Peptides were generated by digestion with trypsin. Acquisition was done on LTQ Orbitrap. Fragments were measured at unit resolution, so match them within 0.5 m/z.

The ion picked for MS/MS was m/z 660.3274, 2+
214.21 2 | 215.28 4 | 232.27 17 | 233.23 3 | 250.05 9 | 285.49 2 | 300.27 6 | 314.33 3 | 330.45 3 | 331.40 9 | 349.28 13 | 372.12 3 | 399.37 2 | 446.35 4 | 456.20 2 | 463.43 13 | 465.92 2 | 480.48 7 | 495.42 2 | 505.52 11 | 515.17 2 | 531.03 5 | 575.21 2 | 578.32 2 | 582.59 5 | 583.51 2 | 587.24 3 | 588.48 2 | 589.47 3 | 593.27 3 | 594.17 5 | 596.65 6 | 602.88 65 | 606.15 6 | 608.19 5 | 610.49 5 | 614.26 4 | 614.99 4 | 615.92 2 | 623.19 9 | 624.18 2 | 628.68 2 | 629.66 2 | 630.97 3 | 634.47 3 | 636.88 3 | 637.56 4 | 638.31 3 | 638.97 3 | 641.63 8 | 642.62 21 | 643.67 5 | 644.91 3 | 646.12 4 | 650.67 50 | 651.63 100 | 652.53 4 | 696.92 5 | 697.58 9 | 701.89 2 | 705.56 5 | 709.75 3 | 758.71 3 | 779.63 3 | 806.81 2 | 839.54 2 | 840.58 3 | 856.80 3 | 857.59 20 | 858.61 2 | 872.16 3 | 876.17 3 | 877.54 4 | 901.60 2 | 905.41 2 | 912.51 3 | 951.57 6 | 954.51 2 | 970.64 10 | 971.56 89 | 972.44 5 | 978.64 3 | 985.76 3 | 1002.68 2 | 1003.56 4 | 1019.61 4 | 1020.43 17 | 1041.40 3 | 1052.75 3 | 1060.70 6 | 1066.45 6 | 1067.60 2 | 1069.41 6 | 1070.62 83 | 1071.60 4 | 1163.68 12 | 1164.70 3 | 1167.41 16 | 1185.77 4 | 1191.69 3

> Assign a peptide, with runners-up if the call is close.
1. DK[+6.0201]VNC[+57.0215]SFYFK[+6.0201] | 99%

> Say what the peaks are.
b2-H2O = 232.27 | b2 = 250.05 | y2 = 300.27 | b3-H2O = 331.40 | b3 = 349.28 | y3 or b4 = 463.43 | y9++ = 602.88 | y4 = 610.49 | b5 = 623.19 | b5 isotope = 624.18 | p-H2O++ = 651.63 | y5 = 697.58 | y6 or b7 = 857.59 | y7-NH3 = 954.51 | y7 = 971.56 | y7 isotope = 972.44 | b8-H2O = 1002.68 | b8-NH3 = 1003.56 | b8 = 1020.43 | y8 = 1070.62 | y8 isotope = 1071.60 | b9 = 1167.41

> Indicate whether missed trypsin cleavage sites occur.
No.

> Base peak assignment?
At m/z 651.63: p-H2O++, corresponding to the whole peptide after loss of water.